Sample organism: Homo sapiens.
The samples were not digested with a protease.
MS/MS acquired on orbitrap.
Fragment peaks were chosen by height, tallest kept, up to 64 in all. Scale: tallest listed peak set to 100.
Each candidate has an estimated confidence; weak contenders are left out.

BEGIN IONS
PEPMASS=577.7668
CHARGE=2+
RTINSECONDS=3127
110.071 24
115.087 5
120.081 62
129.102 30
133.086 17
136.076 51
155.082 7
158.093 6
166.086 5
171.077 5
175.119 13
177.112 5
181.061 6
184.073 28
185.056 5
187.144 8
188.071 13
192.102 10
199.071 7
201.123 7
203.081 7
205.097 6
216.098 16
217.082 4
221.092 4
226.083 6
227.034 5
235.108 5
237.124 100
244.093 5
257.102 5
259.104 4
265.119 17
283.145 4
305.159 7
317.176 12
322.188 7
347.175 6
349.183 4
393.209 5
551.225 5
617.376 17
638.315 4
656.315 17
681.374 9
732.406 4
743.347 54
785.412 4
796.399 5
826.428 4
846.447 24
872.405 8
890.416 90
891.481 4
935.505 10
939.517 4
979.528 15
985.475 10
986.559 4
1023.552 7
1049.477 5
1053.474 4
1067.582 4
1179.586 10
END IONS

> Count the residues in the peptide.
Residue count: 9.

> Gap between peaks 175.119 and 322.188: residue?
The two peaks differ by 147.069; this matches phenylalanine (F), residue mass 147.068.

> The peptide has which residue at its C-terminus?
Arginine (R).

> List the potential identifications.
1) TYFSGNYFR (almost certain, 99%)

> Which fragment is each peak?
a2 237.124, y7 890.416, immonium F 120.081, y6 743.347, immonium Y 136.076, y5 656.315, b2 265.119, y1 175.119, y7-H2O 872.405, y2 322.188, y2-NH3 305.159, y1-NH3 158.093, int FS 235.108, int SGN 259.104, y8 1053.474

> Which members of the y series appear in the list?
y1, y2, y5, y6, y7 and y8.